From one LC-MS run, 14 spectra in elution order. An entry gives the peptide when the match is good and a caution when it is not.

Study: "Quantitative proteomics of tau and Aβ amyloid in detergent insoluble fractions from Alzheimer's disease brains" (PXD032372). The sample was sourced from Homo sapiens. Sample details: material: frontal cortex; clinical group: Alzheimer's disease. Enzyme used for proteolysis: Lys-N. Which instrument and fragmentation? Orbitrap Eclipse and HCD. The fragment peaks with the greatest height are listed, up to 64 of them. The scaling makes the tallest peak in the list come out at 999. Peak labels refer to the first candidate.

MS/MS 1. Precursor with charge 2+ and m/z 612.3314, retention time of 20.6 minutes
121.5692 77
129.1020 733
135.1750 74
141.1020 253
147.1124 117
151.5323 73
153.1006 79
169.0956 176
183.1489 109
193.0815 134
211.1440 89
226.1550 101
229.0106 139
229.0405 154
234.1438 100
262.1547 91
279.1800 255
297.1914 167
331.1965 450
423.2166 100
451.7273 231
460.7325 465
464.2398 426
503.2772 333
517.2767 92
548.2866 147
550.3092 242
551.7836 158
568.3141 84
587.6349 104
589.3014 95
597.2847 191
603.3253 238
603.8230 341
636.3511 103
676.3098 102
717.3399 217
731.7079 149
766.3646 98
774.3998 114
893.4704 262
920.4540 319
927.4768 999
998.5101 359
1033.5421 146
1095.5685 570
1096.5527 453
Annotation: y1 +K (147.1124), y2 +S (234.1438), y3 +P (331.1965), y6 +EQE (717.3399), y8 +PI (927.4768), y8++ (464.2398), y9 +A (998.5101), y10 +P (1095.5685), y10++ (548.2866), b2 +KP (226.1550), b3 +A (297.1914), b8 (893.4704), y1-H2O (129.1020), b3-H2O (279.1800), parent-H2O++ (603.3253), parent-NH3++ (603.8230), int PA-CO (141.1020), int PA (169.0956), int PI-CO (183.1489), int PI (211.1440), int PIEQE (597.2847)
Top candidate: KPAPIEQEPSK
Est. probability: 99%
Elemental formula: C54H90N14O18
Share of listed intensity explained: 60%
Cleavages seen: 7 of 10
Measured neutral mass: 1222.648 Da

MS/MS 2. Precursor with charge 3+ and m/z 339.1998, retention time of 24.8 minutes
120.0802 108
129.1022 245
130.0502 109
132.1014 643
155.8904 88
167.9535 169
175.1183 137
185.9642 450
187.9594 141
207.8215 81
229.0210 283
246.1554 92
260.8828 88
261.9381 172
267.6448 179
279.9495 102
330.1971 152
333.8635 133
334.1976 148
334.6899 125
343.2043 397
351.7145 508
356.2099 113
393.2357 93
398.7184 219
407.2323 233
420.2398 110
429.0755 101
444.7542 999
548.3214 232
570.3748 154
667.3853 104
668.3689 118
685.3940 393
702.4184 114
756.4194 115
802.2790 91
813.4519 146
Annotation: y1 +L (132.1014), b5 (570.3748), b6 +D (685.3940), b6++ (343.2043), b7 +Q (813.4519), b7++ (407.2323), b6-H2O (667.3853), b6-NH3 (668.3689), b6-H2O++ (334.1976), b6-NH3++ (334.6899), b7-NH3++ (398.7184)
Top candidate: KRITADQAL
Est. probability: 98%
Elemental formula: C43H78N14O14
Share of listed intensity explained: 34%
Cleavages seen: 4 of 8
Measured neutral mass: 1014.578 Da

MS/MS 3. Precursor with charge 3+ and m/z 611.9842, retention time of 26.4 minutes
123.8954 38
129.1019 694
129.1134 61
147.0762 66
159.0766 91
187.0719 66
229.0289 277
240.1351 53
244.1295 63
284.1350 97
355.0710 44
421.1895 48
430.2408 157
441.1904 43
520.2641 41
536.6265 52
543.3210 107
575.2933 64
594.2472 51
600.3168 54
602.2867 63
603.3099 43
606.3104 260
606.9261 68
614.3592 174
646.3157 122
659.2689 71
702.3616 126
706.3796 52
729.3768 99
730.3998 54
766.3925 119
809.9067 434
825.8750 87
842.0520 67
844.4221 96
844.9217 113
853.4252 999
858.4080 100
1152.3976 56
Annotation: y4 (430.2408), y5 +L (543.3210), y6 +A (614.3592), y7 +D (729.3768), y14++ (702.3616), y15++ +Q (766.3925), y16++ +S (809.9067), y17++ +S (853.4252), b13++ (646.3157), y17-H2O++ (844.4221), y17-NH3++ (844.9217), b12-NH3++ (602.2867), parent-NH3+++ (606.3104), int DA-CO (159.0766), int DA (187.0719), imm(R) (129.1134)
Top candidate: KSSQGSRSSSLDALGPTR
Est. probability: 90%
Elemental formula: C73H128N26O29
Share of listed intensity explained: 58%
Cleavages seen: 8 of 17
Measured neutral mass: 1832.931 Da

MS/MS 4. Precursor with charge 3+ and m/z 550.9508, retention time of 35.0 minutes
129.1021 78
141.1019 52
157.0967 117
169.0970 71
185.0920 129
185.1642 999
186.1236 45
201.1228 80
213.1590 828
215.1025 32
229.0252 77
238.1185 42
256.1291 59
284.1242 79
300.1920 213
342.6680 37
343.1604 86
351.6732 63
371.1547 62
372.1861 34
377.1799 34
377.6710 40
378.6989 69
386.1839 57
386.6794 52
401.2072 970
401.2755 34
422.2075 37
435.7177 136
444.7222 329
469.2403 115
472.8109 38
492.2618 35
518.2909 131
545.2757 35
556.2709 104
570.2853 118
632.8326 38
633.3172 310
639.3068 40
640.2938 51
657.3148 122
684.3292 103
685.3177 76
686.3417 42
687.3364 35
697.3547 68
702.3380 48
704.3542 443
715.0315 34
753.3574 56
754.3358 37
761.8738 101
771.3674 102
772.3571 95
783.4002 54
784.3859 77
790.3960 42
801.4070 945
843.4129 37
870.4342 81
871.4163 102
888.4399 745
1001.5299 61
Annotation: y3 +PQQ (372.1861), y8 (801.4070), y9 +S (888.4399), y8-H2O (783.4002), y8-NH3 (784.3859), y9-H2O (870.4342), y9-NH3 (871.4163), parent-NH3+++ (545.2757)
Top candidate: KAGAPPPSGSAVSTAPQQ
Est. probability: 30%
Lower-ranked matches: other - 70%
Measured neutral mass: 1649.831 Da

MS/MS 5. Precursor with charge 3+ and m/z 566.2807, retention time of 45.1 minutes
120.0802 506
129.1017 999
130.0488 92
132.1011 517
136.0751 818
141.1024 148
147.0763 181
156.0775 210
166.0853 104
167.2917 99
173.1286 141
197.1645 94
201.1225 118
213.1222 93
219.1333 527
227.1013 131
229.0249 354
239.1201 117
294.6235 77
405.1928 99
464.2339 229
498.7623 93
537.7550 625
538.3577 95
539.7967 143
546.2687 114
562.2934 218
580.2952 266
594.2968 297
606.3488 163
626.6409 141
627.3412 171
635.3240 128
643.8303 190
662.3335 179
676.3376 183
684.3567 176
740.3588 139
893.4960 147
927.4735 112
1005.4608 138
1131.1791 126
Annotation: y1 +L (132.1011), y2 +S (219.1333), b8 (927.4735), b8++ (464.2339), b9++ +M[Oxidation] (537.7550), b10++ +L (594.2968), y2-H2O (201.1225), imm(Y) (136.0751)
Top candidate: KRNVEGQDM[Oxidation]LYQSL
Est. probability: 90%
Elemental formula: C71H117N21O25S
Share of listed intensity explained: 34%
Cleavages seen: 5 of 13
Measured neutral mass: 1695.820 Da

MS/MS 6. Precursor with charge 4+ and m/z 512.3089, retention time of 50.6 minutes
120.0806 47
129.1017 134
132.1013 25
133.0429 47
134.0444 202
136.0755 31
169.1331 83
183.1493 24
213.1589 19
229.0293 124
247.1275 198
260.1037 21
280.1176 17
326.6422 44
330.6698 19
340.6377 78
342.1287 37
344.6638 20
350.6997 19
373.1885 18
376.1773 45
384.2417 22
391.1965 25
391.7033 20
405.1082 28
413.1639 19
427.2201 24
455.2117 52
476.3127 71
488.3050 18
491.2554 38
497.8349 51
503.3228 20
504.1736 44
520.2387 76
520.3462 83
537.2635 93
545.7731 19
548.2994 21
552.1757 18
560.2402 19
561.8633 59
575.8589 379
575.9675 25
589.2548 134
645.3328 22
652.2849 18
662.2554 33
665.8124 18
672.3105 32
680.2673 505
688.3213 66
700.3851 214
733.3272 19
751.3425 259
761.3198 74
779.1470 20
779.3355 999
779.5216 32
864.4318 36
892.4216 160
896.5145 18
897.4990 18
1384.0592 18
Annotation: y4 (488.3050), y6 +PD (700.3851), y6++ (350.6997), y10++ (548.2994), b8++ (476.3127), b10++ +AQ (575.8589), b10+++ (384.2417), y1-H2O (129.1017), b9-NH3++ (503.3228)
Top candidate: KRIRVGLQAQPVPDEIVK
Est. probability: 60%
Lower-ranked matches: other - 40%
Measured neutral mass: 2045.206 Da

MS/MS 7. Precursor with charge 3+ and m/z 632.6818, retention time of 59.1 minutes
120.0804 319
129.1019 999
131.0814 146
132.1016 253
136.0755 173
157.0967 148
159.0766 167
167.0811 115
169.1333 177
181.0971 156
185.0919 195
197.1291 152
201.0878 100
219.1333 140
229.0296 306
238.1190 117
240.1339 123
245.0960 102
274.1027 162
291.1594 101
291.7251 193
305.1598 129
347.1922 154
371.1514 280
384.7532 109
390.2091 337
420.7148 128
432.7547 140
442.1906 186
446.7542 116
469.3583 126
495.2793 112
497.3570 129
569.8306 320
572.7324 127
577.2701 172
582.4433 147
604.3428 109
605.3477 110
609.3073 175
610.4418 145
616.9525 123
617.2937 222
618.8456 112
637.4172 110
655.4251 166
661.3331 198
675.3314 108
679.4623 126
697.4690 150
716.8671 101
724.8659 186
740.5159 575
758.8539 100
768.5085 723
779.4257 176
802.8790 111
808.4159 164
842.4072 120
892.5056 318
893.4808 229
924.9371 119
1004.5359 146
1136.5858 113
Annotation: y3 +KEA (347.1922), y7 (808.4159), y9 +PV (1004.5359), b6 (609.3073), b6++ (305.1598), b8 +LG (779.4257), b8++ (390.2091), b9 +L (892.5056), b9++ (446.7542), b10++ +P (495.2793), y2-H2O (201.0878), imm(F) (120.0804)
Top candidate: KGGQTHLGLPVFNTVKEA
Est. probability: 90%
Elemental formula: C85H138N24O25
Share of listed intensity explained: 19%
Cleavages seen: 6 of 17
Measured neutral mass: 1895.024 Da

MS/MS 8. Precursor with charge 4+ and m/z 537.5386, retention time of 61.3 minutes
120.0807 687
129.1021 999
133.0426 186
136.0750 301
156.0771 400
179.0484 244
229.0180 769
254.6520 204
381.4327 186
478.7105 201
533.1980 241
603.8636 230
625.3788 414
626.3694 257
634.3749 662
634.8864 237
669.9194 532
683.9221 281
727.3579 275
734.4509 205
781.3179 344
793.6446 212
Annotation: y1 +H (156.0771), y4 +DDF (533.1980), y6 +TF (781.3179), b13++ (634.3749), b14++ +V (683.9221), b15++ +T (734.4509), b13-H2O++ (625.3788), imm(F) (120.0807)
Top candidate: KAIASRVRGAVASVTFDDFH
Est. probability: 90%
Elemental formula: C95H151N29O28
Share of listed intensity explained: 40%
Cleavages seen: 5 of 19
Measured neutral mass: 2146.125 Da

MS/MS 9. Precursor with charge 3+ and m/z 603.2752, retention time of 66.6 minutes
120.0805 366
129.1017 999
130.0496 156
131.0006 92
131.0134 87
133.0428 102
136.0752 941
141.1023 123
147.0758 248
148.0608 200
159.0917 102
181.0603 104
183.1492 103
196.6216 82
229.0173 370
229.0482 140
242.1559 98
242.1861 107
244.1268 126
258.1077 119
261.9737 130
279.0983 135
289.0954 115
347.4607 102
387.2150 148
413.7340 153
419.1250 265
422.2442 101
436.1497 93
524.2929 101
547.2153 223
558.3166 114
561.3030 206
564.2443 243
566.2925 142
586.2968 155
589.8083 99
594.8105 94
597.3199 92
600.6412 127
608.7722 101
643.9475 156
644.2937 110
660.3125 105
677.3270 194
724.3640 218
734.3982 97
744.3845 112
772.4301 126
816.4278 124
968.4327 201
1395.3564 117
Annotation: y1 +E (148.0608), y3 +C[Carbamidomethyl]Q (436.1497), y4 +K (564.2443), y5 +I (677.3270), b5 (561.3030), b6 +Y (724.3640), b8 +ED (968.4327), y1-H2O (130.0496), y2-H2O (258.1077), y3-NH3 (419.1250), y4-NH3 (547.2153), imm(F) (120.0805), imm(C(cam)) (133.0428), imm(Y) (136.0752)
Top candidate: KVFADYEDYIKC[Carbamidomethyl]QE
Est. probability: 99%
Elemental formula: C81H118N18O27S
Share of listed intensity explained: 38%
Cleavages seen: 7 of 13
Measured neutral mass: 1806.804 Da

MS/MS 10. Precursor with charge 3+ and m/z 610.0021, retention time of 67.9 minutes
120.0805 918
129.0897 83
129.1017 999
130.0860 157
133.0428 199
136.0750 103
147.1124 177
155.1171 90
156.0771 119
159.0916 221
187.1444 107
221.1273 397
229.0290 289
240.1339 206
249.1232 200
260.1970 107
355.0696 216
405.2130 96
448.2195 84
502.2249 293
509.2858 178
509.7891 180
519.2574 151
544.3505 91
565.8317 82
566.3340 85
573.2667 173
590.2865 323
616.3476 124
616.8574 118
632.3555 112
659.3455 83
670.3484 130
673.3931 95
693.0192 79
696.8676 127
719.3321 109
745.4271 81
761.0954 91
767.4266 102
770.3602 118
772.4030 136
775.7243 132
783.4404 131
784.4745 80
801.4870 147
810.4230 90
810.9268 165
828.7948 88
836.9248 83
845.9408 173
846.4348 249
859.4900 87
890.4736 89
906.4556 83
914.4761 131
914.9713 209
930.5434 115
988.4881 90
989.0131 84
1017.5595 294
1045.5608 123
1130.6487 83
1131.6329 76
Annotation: y1 +K (147.1124), y2 +L (260.1970), y5 +KDE (632.3555), y7 +NI (859.4900), y8 +W (1045.5608), b6 (670.3484), b7 +I (783.4404), y1-H2O (129.1017), y1-NH3 (130.0860), imm(W) (159.0916)
Top candidate: KAQNDLIWNIKDELK
Est. probability: 90%
Elemental formula: C82H134N22O25
Share of listed intensity explained: 21%
Cleavages seen: 6 of 14
Measured neutral mass: 1826.984 Da
Further peaks fit a co-eluting peptide: KEFNAETFTFHADIC[Carbamidomethyl]TLSEKERQIK, 5+, precursor 609.30. Ions: b3 (405.2130), b4 (519.2574), y5 (673.3931), b6 (719.3321), y6 (801.4870), y8 (1017.5595), y9 (1130.6487)

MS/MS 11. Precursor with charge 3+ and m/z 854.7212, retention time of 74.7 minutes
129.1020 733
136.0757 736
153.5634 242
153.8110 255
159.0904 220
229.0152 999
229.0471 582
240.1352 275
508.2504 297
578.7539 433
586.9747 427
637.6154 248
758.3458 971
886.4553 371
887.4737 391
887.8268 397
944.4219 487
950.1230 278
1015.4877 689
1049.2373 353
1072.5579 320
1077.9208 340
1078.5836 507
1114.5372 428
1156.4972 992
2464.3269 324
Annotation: y7 (758.3458), y8 +W (944.4219), y10 +PD (1156.4972), y10++ (578.7539), b7 (886.4553), b8 +E (1015.4877), b8++ (508.2504), b9 +V (1114.5372), imm(Y) (136.0757), imm(W) (159.0904)
Top candidate: KLNEC[Carbamidomethyl]LQEVYEPDWPGRDEAN
Est. probability: 90%
Elemental formula: C110H164N30O39S
Share of listed intensity explained: 46%
Cleavages seen: 6 of 20
Measured neutral mass: 2561.142 Da

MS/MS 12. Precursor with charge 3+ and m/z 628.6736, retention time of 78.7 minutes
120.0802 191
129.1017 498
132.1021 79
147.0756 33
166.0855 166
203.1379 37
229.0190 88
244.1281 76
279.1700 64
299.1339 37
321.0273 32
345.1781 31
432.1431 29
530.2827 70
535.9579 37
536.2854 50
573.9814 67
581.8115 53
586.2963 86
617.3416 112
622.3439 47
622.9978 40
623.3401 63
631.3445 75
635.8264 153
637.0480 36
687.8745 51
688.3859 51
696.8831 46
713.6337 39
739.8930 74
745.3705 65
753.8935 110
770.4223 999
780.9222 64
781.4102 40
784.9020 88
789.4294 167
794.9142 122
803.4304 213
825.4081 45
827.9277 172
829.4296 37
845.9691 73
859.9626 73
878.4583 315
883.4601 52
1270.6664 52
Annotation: y1 +F (166.0855), y2 +L (279.1700), y14++ (770.4223), y15++ +D (827.9277), y16++ +T (878.4583), b3 +KTD (345.1781), b14++ (753.8935), b15++ +V (803.4304), b16++ +L (859.9626), b14-NH3++ (745.3705), b15-NH3++ (794.9142), parent-NH3+++ (622.9978), imm(F) (120.0802)
Top candidate: KTDPVTGRSRGFGFVLF
Est. probability: 90%
Elemental formula: C87H134N24O23
Share of listed intensity explained: 49%
Cleavages seen: 6 of 16
Measured neutral mass: 1882.999 Da

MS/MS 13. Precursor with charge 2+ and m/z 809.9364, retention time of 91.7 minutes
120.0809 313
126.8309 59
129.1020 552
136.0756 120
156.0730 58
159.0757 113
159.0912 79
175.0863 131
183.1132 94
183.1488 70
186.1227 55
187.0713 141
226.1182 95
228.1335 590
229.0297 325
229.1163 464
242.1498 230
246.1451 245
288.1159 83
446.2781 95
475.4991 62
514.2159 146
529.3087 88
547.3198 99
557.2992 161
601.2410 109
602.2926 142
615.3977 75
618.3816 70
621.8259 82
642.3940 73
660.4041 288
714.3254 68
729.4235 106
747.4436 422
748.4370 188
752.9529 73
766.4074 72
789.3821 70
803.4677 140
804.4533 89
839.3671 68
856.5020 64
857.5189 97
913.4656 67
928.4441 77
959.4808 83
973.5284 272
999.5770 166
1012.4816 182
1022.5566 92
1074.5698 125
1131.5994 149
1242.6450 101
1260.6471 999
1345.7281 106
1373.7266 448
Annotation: y2 +QV (246.1451), y9 (959.4808), b2 +KG (186.1227), b4 +LF (446.2781), b5 +T (547.3198), b6 +I (660.4041), b7 +S (747.4436), b9 +PE (973.5284), b10 +T (1074.5698), b11 +G (1131.5994), b12 +E (1260.6471), b13 +I (1373.7266), y2-H2O (228.1335), y2-NH3 (229.1163), b5-H2O (529.3087), b6-H2O (642.3940), b7-H2O (729.4235), b11-H2O++ (557.2992), b12-H2O (1242.6450), b12-H2O++ (621.8259), a13 (1345.7281), int TG (159.0757), int GE (187.0713), int IQ (242.1498), int ETG (288.1159), int PETGE (514.2159), imm(F) (120.0809)
Top candidate: KGLFTISPETGEIQV
Est. probability: 99%
Elemental formula: C73H119N17O24
Share of listed intensity explained: 63%
Cleavages seen: 10 of 14
Measured neutral mass: 1617.858 Da

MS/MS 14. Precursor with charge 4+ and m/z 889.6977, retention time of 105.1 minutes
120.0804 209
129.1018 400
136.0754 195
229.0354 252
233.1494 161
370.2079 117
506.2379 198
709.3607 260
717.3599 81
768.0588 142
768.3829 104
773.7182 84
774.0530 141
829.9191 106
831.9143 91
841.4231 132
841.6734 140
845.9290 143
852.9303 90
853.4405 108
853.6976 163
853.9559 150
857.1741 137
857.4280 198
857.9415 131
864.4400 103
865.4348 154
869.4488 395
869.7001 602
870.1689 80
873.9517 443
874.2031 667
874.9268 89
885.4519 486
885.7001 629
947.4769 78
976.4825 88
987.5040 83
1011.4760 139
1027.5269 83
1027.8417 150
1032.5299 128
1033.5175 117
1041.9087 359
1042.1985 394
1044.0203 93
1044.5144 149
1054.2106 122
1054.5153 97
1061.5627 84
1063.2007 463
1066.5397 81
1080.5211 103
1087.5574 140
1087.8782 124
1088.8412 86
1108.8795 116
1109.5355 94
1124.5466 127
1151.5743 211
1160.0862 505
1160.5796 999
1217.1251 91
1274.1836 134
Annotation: y2 +TL (233.1494), y3 +H (370.2079), y18++ (1033.5175), y21++ +PVG (1160.0862), y21+++ (773.7182), b6 (717.3599), b7 +F (864.4400), b8 +M[Oxidation] (1011.4760), b8++ (506.2379), b9 +I (1124.5466), b15++ (845.9290), y21-NH3++ (1151.5743), b18-NH3++ (1032.5299), parent-NH3++++ (885.4519), imm(F) (120.0804), imm(Y) (136.0754), y21+++ iso1 (774.0530), parent-NH3++++ iso1 (885.7001), y21++ iso1 (1160.5796)
Top candidate: KLAM[Oxidation]QEFM[Oxidation]ILPVGAESFRDAMRLGAEVYHTL
Est. probability: 90%
Elemental formula: C158H251N41O46S3
Share of listed intensity explained: 37%
Cleavages seen: 9 of 30
Measured neutral mass: 3554.762 Da